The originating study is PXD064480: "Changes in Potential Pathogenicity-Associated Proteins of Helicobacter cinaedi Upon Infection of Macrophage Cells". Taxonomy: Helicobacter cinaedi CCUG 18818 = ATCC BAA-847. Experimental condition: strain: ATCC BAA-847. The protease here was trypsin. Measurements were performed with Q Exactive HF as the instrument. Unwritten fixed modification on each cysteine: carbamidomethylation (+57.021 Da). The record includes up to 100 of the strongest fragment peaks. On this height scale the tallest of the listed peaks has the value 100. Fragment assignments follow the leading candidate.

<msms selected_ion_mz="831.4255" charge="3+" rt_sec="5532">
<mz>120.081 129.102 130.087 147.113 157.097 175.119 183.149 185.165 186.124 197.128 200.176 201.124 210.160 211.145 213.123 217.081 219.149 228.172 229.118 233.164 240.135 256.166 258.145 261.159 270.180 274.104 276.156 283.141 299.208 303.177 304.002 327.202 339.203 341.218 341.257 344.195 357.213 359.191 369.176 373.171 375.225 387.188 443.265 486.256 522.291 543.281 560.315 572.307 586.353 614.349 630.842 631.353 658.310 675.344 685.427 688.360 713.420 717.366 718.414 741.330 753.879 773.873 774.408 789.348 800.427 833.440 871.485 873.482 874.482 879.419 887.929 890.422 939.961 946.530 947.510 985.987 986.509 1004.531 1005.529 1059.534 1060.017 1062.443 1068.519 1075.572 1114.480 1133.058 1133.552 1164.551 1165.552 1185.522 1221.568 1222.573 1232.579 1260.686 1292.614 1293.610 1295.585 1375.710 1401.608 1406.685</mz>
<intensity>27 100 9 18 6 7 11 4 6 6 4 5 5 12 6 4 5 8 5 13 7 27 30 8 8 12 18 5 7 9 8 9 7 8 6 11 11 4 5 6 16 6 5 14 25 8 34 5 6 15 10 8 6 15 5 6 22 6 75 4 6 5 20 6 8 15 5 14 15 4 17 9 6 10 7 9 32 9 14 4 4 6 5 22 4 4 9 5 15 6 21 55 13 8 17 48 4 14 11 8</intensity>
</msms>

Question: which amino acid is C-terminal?
Lysine (K)

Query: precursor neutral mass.
The calculation (m/z − 1.00728) × 3 returns 2491.255 Da.

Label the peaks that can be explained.
| m/z | ion |
|---|---|
| 147.113 | y1 +K |
| 276.156 | y2 +E |
| 375.225 | y3 +V |
| 522.291 | y4 +F |
| 718.414 | y6 +PV |
| 833.440 | y7 +D |
| 946.530 | y8 +L |
| 1075.572 | y9 +E |
| 1260.686 | y11 +GK |
| 630.842 | y11++ |
| 1375.710 | y12 +N(deam) |
| 688.360 | y12++ |
| 753.879 | y13++ +M |
| 890.422 | y16++ +SAD |
| 939.961 | y17++ +V |
| 1068.519 | y20++ +SGL |
| 1133.058 | y21++ +E |
| 228.172 | b2 +KV |
| 357.213 | b3 +E |
| 614.349 | b6 +SGL |
| 713.420 | b7 +V |
| 871.485 | b9 +SA |
| 986.509 | b10 +D |
| 1232.579 | b12 +MN(deam) |
| 773.873 | b15++ +GKE |
| 887.929 | b17++ +LD |
| 985.987 | b19++ +PV |
| 1059.534 | b20++ +F |
| 129.102 | y1-H2O |
| 130.087 | y1-NH3 |
| 258.145 | y2-H2O |
| 1060.017 | y20-NH3++ |
| 210.160 | b2-H2O |
| 211.145 | b2-NH3 |
| 339.203 | b3-H2O |
| 879.419 | b17-NH3++ |
| 200.176 | a2 |
| 586.353 | a6 |
| 685.427 | a7 |
| 186.124 | internal GK |
| 197.128 | internal PV |
| 201.124 | internal VE-CO |
| 217.081 | internal ES |
| 229.118 | internal VE |
| 270.180 | internal GLV |
| 274.104 | internal ESG |
| 344.195 | internal PVF |
| 373.171 | internal VESG |
| 387.188 | internal ESGL |
| 443.265 | internal PVFV |
| 486.256 | internal KELD |
| 572.307 | internal PVFVE |
| 120.081 | imm. F |
| 1133.552 | y21++ 13C |

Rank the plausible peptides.
KVESGLVSADMN(deam)GKELDPVFVEK
Confidence in the match: 99%